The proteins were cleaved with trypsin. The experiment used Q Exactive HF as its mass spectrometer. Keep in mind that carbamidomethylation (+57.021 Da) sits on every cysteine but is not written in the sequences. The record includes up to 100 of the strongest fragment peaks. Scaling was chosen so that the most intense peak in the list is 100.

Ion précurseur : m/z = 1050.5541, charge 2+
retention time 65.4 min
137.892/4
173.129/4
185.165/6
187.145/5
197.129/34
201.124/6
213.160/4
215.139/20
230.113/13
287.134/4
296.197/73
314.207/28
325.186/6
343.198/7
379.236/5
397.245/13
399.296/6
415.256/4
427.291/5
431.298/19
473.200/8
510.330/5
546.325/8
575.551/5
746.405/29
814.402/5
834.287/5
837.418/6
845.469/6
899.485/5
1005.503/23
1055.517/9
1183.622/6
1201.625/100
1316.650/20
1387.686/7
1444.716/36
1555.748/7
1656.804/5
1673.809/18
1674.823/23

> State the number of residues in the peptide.
Residues: 20.

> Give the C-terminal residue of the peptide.
Lysine (K).

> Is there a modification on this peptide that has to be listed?
Negative.

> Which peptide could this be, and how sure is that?
ITVITQGADPVCVAEDGKVK
Probability correct: 99%
Other candidates: none in contention

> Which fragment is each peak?
internal TV-CO 173.129, internal VI-CO 185.165, a2 187.145, b2-H2O 197.129, internal TV 201.124, internal VI 213.160, b2 215.139, internal TQ 230.113, internal TQG 287.134, b3-H2O 296.197, b3 314.207, internal ITQ-H2O 325.186, internal ITQ 343.198, a4 399.296, internal TVIT 415.256, b4 427.291, y4 431.298, b5-H2O 510.330, y5 546.325, y7 746.405, y16++ 837.418, y8 845.469, b9 899.485, y9 1005.503, y11-H2O 1183.622, y11 1201.625, y12 1316.650, y13 1387.686, y14 1444.716, y15-NH3 1555.748, y16-NH3 1656.804, y16 1673.809, y16 iso1 1674.823

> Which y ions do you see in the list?
y4, y5, y7, y8, y9, y11, y12, y13, y14 and y16.